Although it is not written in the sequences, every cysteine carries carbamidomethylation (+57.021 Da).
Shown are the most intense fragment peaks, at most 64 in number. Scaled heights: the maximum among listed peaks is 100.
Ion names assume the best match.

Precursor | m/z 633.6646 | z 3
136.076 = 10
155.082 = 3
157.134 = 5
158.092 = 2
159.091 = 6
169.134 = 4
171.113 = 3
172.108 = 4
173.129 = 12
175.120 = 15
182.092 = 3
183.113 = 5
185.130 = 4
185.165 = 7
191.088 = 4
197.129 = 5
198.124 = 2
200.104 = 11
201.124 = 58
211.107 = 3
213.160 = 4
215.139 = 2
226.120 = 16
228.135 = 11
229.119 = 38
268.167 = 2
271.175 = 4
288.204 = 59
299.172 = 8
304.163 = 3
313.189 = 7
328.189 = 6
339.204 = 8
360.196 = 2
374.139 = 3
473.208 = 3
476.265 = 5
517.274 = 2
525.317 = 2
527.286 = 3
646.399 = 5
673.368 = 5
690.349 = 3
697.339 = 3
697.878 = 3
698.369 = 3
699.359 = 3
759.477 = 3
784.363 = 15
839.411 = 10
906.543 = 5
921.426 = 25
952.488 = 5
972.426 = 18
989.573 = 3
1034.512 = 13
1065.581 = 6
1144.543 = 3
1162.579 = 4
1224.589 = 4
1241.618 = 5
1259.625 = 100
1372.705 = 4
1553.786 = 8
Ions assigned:
175.120 → y1 +R
288.204 → y2 +I
697.339 → y5 +YMD
784.363 → y6 +S
921.426 → y7 +H
1034.512 → y8 +L
1162.579 → y9 +Q
1259.625 → y10 +P
1372.705 → y11 +I
229.119 → b2 +DL
328.189 → b3 +V
527.286 → b5 +QA
158.092 → y1-NH3
271.175 → y2-NH3
1241.618 → y10-H2O
1553.786 → y13-H2O
211.107 → b2-H2O
201.124 → a2
157.134 → internal AI-CO
172.108 → internal QA-CO
185.130 → internal AI
185.165 → internal LV-CO
198.124 → internal PQ-CO
200.104 → internal QA
213.160 → internal LV
226.120 → internal PQ
228.135 → internal VQ
299.172 → internal VQA
313.189 → internal QAI
339.204 → internal IPQ
476.265 → internal PQLH
136.076 → immonium Y
Suggested sequence: DLVQAIPQLHSYMDIR (confidence 99%)
Calculated monoisotopic mass: 1897.9720 Da; Taxon: Streptomyces rimosus; Precursor neutral mass: 1897.972 Da; Order taken from the database: D1-L2, Q4-A5, Y12-D14

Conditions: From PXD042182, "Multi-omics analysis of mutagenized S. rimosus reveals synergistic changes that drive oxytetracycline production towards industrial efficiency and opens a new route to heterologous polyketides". This sample is of Streptomyces rimosus subsp. rimosus origin. Conditions of this sample: material: cells. The peptides come from proteins digested with trypsin. Instrument | Q Exactive HF. Fragment m/z values are singly charged equivalents where a charge could be assigned, and as recorded otherwise.